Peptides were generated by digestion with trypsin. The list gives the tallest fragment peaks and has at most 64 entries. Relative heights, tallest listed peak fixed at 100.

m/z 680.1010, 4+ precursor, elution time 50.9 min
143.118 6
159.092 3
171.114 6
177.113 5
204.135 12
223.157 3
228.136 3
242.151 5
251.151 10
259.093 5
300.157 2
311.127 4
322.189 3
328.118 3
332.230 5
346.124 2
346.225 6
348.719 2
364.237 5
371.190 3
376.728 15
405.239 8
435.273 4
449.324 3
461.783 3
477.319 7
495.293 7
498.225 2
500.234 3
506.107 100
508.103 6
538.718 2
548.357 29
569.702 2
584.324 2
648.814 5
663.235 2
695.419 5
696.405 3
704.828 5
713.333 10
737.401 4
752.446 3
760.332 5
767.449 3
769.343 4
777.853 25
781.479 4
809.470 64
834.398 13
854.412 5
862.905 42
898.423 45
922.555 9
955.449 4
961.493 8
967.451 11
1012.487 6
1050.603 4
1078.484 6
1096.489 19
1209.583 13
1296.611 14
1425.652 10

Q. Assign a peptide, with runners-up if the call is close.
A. {"HLLIAFGGLAGLEESIEDDNQYKGK": "99%"}

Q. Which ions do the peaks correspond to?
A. 204.135 y2+, 332.230 y3+, 495.293 y4+, 737.401 y6+, 967.451 y8+, 1096.489 y9+, 1209.583 y10+, 1296.611 y11+, 648.814 y11++, 1425.652 y12+, 713.333 y12++, 777.853 y13++, 834.398 y14++, 862.905 y15++, 898.423 y16++, 251.151 b2+, 364.237 b3+, 477.319 b4+, 548.357 b5+, 695.419 b6+, 752.446 b7+, 376.728 b7++, 809.470 b8+, 405.239 b8++, 922.555 b9+, 461.783 b9++, 1050.603 b11+, 1078.484 y9-H2O+, 769.343 y13-NH3++, 346.225 b3-H2O+, 223.157 a2+, 449.324 a4+, 781.479 a8+, 143.118 internal-GL-CO, 171.114 internal-GL, 228.136 internal-GGL, 242.151 internal-GLA, 259.093 internal-EE, 300.157 internal-GLE, 346.124 internal-EES

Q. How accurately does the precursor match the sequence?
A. The calculated value is m/z 680.1000, and the resulting error is +1.5 ppm.